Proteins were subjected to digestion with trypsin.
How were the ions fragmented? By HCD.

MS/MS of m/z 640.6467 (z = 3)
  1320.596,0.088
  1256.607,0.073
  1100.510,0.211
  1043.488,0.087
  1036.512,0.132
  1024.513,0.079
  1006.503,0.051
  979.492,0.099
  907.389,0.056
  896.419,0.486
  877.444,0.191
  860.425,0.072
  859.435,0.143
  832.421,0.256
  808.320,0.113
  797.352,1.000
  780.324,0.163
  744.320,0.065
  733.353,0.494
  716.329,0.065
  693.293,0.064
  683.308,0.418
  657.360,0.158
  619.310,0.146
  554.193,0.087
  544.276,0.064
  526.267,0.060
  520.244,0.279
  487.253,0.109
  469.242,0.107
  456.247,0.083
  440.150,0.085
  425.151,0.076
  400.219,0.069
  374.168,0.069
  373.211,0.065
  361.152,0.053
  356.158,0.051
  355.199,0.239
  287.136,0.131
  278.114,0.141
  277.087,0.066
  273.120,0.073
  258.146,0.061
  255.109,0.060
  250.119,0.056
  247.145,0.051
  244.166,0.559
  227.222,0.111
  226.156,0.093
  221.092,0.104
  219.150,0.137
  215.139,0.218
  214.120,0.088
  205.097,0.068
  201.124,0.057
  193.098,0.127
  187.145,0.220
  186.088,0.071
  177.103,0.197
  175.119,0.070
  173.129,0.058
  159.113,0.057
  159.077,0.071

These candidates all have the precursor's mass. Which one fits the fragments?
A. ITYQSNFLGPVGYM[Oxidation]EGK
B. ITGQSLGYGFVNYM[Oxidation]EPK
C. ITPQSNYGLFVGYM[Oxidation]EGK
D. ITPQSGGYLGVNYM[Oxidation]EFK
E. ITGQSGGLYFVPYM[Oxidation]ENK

B fits best.

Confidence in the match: confident
Matched peaks:
  797.352 y6
  244.166 y2
  733.353 y6-CH4SO
  896.419 y7
  683.308 y5
  520.244 y4
  832.421 y7-CH4SO
  355.199 y3-H2O
  187.145 a2
  215.139 b2
  1100.510 y9
  177.103 GF-CO internal
  877.444 b9
  780.324 y6-NH3
  657.360 b7
  619.310 y5-CH4SO
  859.435 b9-H2O
  278.114 NY internal
  219.150 FV-CO internal
  1036.512 y9-CH4SO
  287.136 TGQ internal
  193.098 GY-CO internal
  487.253 b5
  469.242 b5-H2O
  221.092 GY internal
  979.492 y8-CH4SO
  226.156 y2-H2O
  1320.596 y11
  214.120 VN internal
  1043.488 y8
  554.193 NYM[Oxidation]E internal
  440.150 YM[Oxidation]E internal
  456.247 y4-CH4SO
  1024.513 b10
  425.151 NYM[Oxidation] internal
  273.120 GQS internal
  860.425 b9-NH3
  159.077 TG internal
  186.088 GQ internal
  400.219 b4
  374.168 TGQS internal
  205.097 GF internal
  277.087 M[Oxidation]E internal
  373.211 y3
  258.146 SLG internal
  255.109 GQS-H2O internal
  173.129 SL-CO internal
  201.124 SL internal
  250.119 NY-CO internal
  1006.503 b10-H2O
  247.145 FV internal